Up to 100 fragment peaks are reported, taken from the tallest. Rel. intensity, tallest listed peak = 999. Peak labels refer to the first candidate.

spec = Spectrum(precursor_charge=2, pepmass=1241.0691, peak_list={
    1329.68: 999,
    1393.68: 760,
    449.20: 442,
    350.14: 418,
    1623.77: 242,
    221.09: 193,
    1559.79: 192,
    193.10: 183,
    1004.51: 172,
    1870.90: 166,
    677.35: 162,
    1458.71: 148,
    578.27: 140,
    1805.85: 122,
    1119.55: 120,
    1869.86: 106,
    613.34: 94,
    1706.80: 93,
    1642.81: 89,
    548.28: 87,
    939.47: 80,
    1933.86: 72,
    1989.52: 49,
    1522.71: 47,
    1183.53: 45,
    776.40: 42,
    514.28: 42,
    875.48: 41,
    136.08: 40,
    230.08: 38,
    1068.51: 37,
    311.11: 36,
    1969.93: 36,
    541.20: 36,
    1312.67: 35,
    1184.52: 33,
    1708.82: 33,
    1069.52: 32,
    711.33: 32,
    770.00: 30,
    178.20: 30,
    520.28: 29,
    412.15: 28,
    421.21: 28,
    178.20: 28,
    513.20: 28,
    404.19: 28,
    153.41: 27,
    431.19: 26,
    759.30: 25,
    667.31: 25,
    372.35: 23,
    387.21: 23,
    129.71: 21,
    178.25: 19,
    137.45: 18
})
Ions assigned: 136.08 (imm. Y) | 193.10 (a2) | 221.09 (b2) | 311.11 (internal-YM[Oxidation]) | 350.14 (b3) | 412.15 (internal-YM[Oxidation]T) | 421.21 (a4) | 431.19 (b4-H2O) | 449.20 (b4) | 520.28 (a5) | 541.20 (internal-YM[Oxidation]TE) | 548.28 (b5) | 578.27 (y4) | 613.34 (y5-CH4SO) | 677.35 (y5) | 711.33 (b6) | 776.40 (y6) | 875.48 (y7-CH4SO) | 939.47 (y7) | 1068.51 (y8) | 1119.55 (y9-CH4SO) | 1183.53 (y9) | 1329.68 (y11-CH4SO) | 1393.68 (y11) | 1522.71 (y12) | 1623.77 (y13) | 1706.80 (y14-CH4SO) | 1869.86 (y15-CH4SO) | 1933.86 (y15)
Proposed sequence: GYEVVYM[Oxidation]TEPIDEYVVQQM[Oxidation]R (prob. 99%)
Calculated mass: 2480.1240 Da
Error: -0.1 ppm
Intensity explained: 76%
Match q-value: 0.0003
Measured neutral mass: 2480.124 Da

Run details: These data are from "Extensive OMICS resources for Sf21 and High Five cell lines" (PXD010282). The study covers Spodoptera frugiperda and Trichoplusia ni. Recorded for this sample: strain: High Five; material: cells; extract: tryptic peptides, high pH reversed-phase prefractionated; method: MaxQuant Andromeda peak list, HCD FTMS. Enzymatic digestion was performed using trypsin. These are deconvoluted peaks, so an ion of higher charge, the precursor included, can appear at its 1+ m/z.